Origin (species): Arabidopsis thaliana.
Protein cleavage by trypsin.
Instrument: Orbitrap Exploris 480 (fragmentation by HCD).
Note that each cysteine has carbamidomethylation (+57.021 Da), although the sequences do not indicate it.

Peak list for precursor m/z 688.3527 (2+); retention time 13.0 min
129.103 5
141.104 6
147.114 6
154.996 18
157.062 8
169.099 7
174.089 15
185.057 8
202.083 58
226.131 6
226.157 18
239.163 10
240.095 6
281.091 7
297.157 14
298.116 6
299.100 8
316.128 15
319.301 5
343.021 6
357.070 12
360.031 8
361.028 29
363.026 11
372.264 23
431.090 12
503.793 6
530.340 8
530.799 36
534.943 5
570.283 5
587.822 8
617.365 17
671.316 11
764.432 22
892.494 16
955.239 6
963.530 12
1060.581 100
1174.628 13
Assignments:
ion	m/z
y1-18	129.103
int. PA-28	141.104
y1	147.114
int. PA	169.099
a2	174.089
b2-17	185.057
b2	202.083
int. PK	226.157
int. PAQ	297.157
b3-18	298.116
b3-17	299.100
b3	316.128
y3	372.264
y5	530.340
y10(2+)	530.799
y11(2+)	587.822
y6	617.365
y7	764.432
y8	892.494
y9	963.530
y10	1060.581
y11	1174.628
Match: NSNPAQFSSAPKK
Estimated confidence: 99%
Other contenders: none found
Molecular formula: C59H94N18O20
Calculated mass: 1374.6892 Da
Error: +1.2 ppm
Precursor neutral mass: 1374.691 Da